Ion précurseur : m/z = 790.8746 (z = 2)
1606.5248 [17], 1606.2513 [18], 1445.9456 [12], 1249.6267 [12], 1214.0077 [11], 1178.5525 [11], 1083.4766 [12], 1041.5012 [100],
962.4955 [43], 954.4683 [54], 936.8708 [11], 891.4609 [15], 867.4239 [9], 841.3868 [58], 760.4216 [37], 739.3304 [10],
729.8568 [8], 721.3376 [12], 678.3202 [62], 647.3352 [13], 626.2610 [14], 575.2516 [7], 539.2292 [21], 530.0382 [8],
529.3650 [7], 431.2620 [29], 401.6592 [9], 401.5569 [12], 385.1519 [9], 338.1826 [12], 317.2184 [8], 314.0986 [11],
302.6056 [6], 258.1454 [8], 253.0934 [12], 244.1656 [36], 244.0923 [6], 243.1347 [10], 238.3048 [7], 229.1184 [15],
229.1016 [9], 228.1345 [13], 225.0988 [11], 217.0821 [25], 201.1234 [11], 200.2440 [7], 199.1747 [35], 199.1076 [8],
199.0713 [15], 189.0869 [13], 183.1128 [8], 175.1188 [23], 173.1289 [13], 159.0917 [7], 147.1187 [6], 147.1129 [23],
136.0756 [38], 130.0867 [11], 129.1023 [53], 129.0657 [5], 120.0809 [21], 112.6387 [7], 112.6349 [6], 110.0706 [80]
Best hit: DTDSSLAMLSENGIK (confidence 99%)
Error: -3.4 ppm
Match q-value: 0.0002
From protein: Titin (A0A5K4F423)
Taxon: Schistosoma mansoni
Residues the ladder does not order: D1-T2, D3-L6, S10-E11, G13-I14
Fragment assignments:
- y_1-H2O, 129.1023
- y_1-NH3, 130.0867
- y_1, 147.1129
- a_2, 189.0869
- b_2-H2O, 199.0713
- b_2, 217.0821
- b_3-H2O, 314.0986
- y_3, 317.2184
- y_4, 431.2620
- y_6, 647.3352
- y_7, 760.4216
- y_8, 891.4609
- y_9, 962.4955

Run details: This one is from Schistosoma mansoni. Conditions of this sample: material: esophageal fragment; time: adult, 45 days after mouse infection. The proteins had been digested by trypsin.